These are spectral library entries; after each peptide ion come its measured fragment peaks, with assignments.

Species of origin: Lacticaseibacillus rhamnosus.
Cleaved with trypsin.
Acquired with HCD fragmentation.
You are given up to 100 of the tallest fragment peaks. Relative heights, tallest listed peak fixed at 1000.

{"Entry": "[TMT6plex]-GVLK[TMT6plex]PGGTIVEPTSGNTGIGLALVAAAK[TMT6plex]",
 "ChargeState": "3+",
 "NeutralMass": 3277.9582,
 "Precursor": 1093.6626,
 "mzs": [3070.05, 3044.91, 755.48, 589.39, 1042.69, 2981.67, 872.58, 801.55, 228.89, 518.35, 856.60, 1509.95, 688.46, 691.46, 767.59, 487.23, 491.23, 641.42, 984.07, 230.17, 1119.15, 761.30, 885.52, 3212.61, 447.31, 1770.03, 250.64, 1147.66, 690.95, 376.27, 584.88, 1325.34, 1062.61, 3292.73, 1380.90, 1296.77, 1353.37, 1204.20, 1139.15, 191.89, 122.81, 250.62, 2032.11, 1088.00, 3045.66, 1281.83, 191.91, 767.50, 191.92, 3071.19, 191.86, 3036.60, 1105.65, 741.48, 122.82, 1346.31, 687.43, 2612.76, 151.61, 151.62, 985.67, 3071.87, 804.50, 1239.71, 491.14, 341.14, 3043.57, 190.32, 855.02, 1049.04, 428.80, 1411.28, 2574.72, 213.12, 150.37, 676.95, 122.82, 901.51, 1427.83, 145.29, 1034.09, 122.81, 2611.39, 190.29, 627.42, 491.35, 653.19, 1593.54, 796.35, 1025.59, 116.45, 290.16, 898.04, 471.34, 248.58, 296.06, 211.51, 226.83, 491.09, 639.47],
 "intensities": [1000, 796, 687, 541, 430, 364, 341, 338, 332, 323, 323, 315, 314, 302, 268, 223, 222, 210, 208, 207, 199, 195, 193, 184, 183, 181, 179, 177, 171, 166, 161, 155, 145, 142, 139, 138, 138, 137, 134, 134, 130, 128, 116, 114, 112, 111, 109, 108, 105, 104, 100, 98, 97, 97, 96, 96, 95, 94, 92, 92, 91, 91, 90, 89, 89, 89, 87, 86, 86, 83, 83, 82, 81, 81, 77, 77, 76, 76, 75, 75, 73, 71, 71, 71, 71, 70, 70, 69, 67, 67, 65, 64, 64, 64, 62, 60, 58, 58, 57, 55],
 "ion": ["", "", "b11++", "y4", "y9", "", "y7", "y6", "", "y3", "b4", "b11", "y5", "", "", "", "", "b9++", "", "cleaved tag", "b19++", "", "y17++", "", "y2", "y17", "", "b20++", "b10++", "y1", "b8++", "", "b18++", "", "b10", "", "", "b21++", "b20-NH3++", "", "", "", "", "", "", "b9", "", "", "", "", "", "", "", "", "", "", "", "", "", "", "y8", "", "", "b22++", "", "", "", "", "", "", "b4++", "", "", "", "", "", "", "", "", "", "b17++", "", "", "", "", "", "", "", "", "b17-NH3++", "", "", "b14++", "", "", "", "", "", "", ""]}
Confidence: 0.99

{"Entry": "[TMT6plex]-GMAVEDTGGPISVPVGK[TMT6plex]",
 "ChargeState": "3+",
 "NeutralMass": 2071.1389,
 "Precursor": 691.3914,
 "mzs": [629.42, 658.89, 1047.50, 230.17, 376.28, 280.17, 433.30, 183.15, 767.74, 491.33, 761.48, 228.90, 315.21, 990.48, 169.13, 250.67, 228.88, 151.64, 122.83, 436.76, 767.65, 487.31, 191.92, 151.66, 191.93, 1325.35, 190.36, 588.34, 489.27, 590.31, 832.40, 815.52, 642.39, 532.37, 717.38, 489.36, 110.07, 487.35, 644.31, 1159.66, 250.64, 151.63, 250.69, 151.68, 682.39, 1049.11, 1224.68, 491.42, 1033.57, 1353.62, 191.95, 1087.63, 920.49, 629.35, 686.36, 191.94, 486.74, 1419.21, 853.03, 634.65, 151.67, 197.13, 151.65, 122.84, 422.67, 155.08, 337.19, 1223.69, 151.60, 1175.63, 151.59, 190.37, 122.81, 573.29, 121.83, 114.14, 338.42, 151.61, 455.99, 112.75],
 "intensities": [1000, 625, 466, 253, 243, 224, 224, 207, 169, 169, 141, 139, 126, 122, 119, 117, 105, 104, 103, 102, 97, 94, 93, 93, 90, 89, 88, 78, 78, 77, 74, 73, 73, 72, 72, 69, 68, 67, 65, 62, 62, 62, 62, 60, 59, 58, 58, 58, 57, 57, 57, 57, 56, 56, 56, 56, 55, 55, 55, 54, 52, 52, 51, 50, 48, 48, 48, 47, 47, 47, 46, 45, 45, 45, 44, 44, 44, 43, 42, 41],
 "ion": ["y4", "", "b9", "cleaved tag", "y1", "", "y2", "", "", "", "", "", "y4++", "b8", "", "", "", "", "", "", "", "", "", "", "", "", "", "b4", "b3", "", "b6", "y6", "", "y3", "b5", "", "", "", "", "", "", "", "", "", "", "", "", "", "", "", "", "", "", "", "", "", "", "", "", "", "", "", "", "", "", "", "", "", "", "", "", "", "", "", "", "", "", "", "", ""]}
Confidence: 0.99